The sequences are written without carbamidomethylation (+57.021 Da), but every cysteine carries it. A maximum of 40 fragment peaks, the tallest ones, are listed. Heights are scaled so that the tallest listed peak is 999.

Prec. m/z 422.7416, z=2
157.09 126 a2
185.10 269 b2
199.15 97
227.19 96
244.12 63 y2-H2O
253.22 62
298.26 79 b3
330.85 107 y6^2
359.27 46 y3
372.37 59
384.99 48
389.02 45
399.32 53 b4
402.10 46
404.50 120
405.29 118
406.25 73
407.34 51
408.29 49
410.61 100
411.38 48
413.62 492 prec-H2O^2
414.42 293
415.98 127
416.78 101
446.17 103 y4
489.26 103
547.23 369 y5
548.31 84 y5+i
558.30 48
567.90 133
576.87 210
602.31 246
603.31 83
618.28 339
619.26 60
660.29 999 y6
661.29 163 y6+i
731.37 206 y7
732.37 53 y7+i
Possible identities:
1. IAITSPDK 0.99
PTMs: none
Chemical formula: C37H65N9O13
Mass error: -1.8 ppm
Intensity explained: 54%
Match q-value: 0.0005
Stretches of unproven order: P6-K8

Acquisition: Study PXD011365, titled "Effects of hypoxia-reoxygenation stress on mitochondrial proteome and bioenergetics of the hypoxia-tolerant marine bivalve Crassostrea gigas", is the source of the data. Sample from Magallana gigas. The sample: material: gill mitochondria; extract: phosphoprotein-enriched mitochondrial proteins. Protease for the digest: trypsin. Fragments were measured at unit resolution, so match them within 0.5 m/z.